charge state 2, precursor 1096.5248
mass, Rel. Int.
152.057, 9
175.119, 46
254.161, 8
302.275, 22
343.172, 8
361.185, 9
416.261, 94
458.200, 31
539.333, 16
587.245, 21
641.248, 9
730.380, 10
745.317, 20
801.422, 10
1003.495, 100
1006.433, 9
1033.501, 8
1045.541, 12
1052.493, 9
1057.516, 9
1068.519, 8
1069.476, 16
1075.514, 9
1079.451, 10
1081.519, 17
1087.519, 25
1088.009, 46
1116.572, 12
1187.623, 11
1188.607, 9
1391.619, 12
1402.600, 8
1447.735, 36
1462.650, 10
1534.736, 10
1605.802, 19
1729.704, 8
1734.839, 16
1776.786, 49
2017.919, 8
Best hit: ADRDEASPYAAMLAAQDVAAR [99%]
Calculated mass: 2191.0328 Da
Mass error: +1.0 ppm
Backbone bonds with an ion: 12 of 20
Precursor neutral mass: 2191.035 Da
Order not shown by the fragments: A1-D2, A6-S7, P8-Y9, M12-L13, A15-D17, V18-A20
Peak labels:
- 175.119: y(1)
- 416.261: y(4)
- 730.380: y(7)
- 801.422: y(8)
- 1045.541: y(10)
- 1116.572: y(11)
- 1187.623: y(12)
- 1447.735: y(14)
- 1605.802: y(16)
- 1734.839: y(17)
- 1003.495: y(19)++
- 343.172: b(3)
- 458.200: b(4)
- 587.245: b(5)
- 745.317: b(7)
- 1391.619: b(13)
- 1462.650: b(14)
- 1776.786: b(17)
- 2017.919: b(20)
- 1052.493: y(20)-NH3++
- 641.248: b(6)-NH3
- 1087.519: prec-H2O++
- 1088.009: prec-NH3++

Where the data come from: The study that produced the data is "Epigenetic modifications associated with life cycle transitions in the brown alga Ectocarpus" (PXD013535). The sample was taken from Ectocarpus siliculosus. Experimental condition: strain: Ec32; material: histones from isolated nuclei; extract: acid-extracted histones, SDS-PAGE gel band, protease digest. The proteins were cleaved with trypsin. How were the spectra acquired? On Q Exactive HF-X, using HCD.